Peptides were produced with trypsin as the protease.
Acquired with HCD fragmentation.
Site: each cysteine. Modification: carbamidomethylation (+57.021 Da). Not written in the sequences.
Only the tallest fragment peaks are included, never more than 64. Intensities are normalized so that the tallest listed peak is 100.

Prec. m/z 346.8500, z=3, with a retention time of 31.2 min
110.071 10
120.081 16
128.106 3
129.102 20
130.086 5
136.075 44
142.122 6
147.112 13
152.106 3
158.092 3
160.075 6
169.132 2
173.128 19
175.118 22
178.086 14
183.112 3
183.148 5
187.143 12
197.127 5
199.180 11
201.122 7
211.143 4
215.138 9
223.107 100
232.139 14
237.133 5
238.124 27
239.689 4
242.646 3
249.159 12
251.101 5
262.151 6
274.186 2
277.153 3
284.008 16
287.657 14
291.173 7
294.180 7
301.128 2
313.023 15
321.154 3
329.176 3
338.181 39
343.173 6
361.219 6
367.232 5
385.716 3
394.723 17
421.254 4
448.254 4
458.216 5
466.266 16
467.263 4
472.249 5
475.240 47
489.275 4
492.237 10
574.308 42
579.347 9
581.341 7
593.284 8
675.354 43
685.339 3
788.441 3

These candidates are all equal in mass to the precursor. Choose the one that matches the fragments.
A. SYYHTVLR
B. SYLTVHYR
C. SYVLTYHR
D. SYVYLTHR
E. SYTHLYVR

SYLTVHYR, option B. For the b and y ions, the match counts are 4 for A, 10 for B, 6 for C, 4 for D and 5 for E.

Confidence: 99%
Peak labels: 175.118 = y1 +R | 338.181 = y2 +Y | 475.240 = y3 +H | 238.124 = y3²⁺ | 574.308 = y4 +V | 287.657 = y4²⁺ | 675.354 = y5 +T | 788.441 = y6 +L | 394.723 = y6²⁺ | 251.101 = b2 +SY | 158.092 = y1-NH3 | 321.154 = y2-NH3 | 458.216 = y3-NH3 | 329.176 = y5-H2O²⁺ | 385.716 = y6-H2O²⁺ | 223.107 = a2 | 173.128 = internal TV-CO | 183.112 = internal TV-H2O | 187.143 = internal LT-CO | 197.127 = internal LT-H2O | 201.122 = internal TV | 215.138 = internal LT | 237.133 = internal VH | 249.159 = internal YL-CO | 277.153 = internal YL | 301.128 = internal HY | 110.071 = imm H | 136.075 = imm Y